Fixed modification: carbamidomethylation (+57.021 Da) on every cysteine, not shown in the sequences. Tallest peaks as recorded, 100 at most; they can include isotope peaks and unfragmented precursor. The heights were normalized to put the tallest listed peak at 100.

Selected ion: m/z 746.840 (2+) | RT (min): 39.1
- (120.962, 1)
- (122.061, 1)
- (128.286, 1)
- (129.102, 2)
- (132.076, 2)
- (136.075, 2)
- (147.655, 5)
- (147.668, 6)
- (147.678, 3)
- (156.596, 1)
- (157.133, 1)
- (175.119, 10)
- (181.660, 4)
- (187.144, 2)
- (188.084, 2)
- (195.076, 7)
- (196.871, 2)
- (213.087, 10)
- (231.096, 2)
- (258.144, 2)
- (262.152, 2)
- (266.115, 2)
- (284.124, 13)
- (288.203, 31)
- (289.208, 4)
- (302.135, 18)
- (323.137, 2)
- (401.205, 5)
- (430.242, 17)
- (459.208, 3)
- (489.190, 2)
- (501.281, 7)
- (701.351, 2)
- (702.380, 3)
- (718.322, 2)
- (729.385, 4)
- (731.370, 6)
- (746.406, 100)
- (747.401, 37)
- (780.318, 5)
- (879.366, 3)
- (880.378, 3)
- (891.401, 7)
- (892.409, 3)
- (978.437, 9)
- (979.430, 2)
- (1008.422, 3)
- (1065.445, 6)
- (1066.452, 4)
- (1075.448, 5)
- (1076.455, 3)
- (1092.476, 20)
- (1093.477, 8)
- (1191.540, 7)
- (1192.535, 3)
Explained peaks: 175.119 -> y1 +R, 262.152 -> y2 +S, 430.242 -> y4 +PA, 501.281 -> y5 +A, 731.370 -> y7 +TE, 891.401 -> y8 +C, 978.437 -> y9 +S, 1092.476 -> y10 +N, 1191.540 -> y11 +V, 231.096 -> b2 +[+42.0106]-ST, 302.135 -> b3 +A, 401.205 -> b4 +V, 1075.448 -> y10-NH3, 213.087 -> b2-H2O, 284.124 -> b3-H2O, 892.409 -> y8 isotope, 1076.455 -> y10-NH3 isotope, 1093.477 -> y10 isotope, 1192.535 -> y11 isotope
Likeliest peptide: [+42.0106]-STAVNSCTEAPASR, almost certain
Theoretical neutral mass: 1491.6624 Da; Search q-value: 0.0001; Source protein: carbonic anhydrase (Rv3273, P96878); Protein positions: 10-23; Observed mass: 1491.665 Da

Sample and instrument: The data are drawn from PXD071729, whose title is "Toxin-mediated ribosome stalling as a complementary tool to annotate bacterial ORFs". Sample origin: Mycobacterium tuberculosis H37Rv. enzyme=trypsin. Analysis was carried out on Orbitrap Eclipse.